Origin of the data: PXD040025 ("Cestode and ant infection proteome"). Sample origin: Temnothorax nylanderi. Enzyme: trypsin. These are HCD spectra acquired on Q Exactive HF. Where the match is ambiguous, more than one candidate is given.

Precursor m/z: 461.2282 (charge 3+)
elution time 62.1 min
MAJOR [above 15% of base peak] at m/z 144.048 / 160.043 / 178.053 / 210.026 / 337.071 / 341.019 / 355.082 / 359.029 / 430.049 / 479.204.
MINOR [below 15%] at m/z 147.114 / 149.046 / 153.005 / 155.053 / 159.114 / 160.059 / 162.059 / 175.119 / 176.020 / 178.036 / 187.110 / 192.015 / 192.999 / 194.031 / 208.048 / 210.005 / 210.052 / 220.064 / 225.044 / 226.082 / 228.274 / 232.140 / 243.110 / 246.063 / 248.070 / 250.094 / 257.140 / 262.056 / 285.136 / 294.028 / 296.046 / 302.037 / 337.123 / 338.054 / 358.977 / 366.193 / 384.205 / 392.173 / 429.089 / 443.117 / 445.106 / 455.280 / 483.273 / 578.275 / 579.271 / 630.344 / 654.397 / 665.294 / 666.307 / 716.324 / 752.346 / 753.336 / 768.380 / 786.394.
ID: HFVVFSSVSC(cam)GR
Est. probability: 0.99
Could also be: none
Modified residues: carbamidomethylation on C10
Calculated monoisotopic mass: 1380.6609 Da
Matched intensity: 15%
Bond coverage: 9 of 11
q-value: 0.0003
Neutral mass: 1380.663 Da
What each peak is:
m/z 175.119: y1
m/z 232.140: y2
m/z 392.173: y3
m/z 479.204: y4
m/z 578.275: y5
m/z 752.346: y7
m/z 285.136: b2
m/z 384.205: b3
m/z 483.273: b4
m/z 630.344: b5
m/z 366.193: b3-H2O
m/z 786.394: b7-H2O
m/z 257.140: a2
m/z 455.280: a4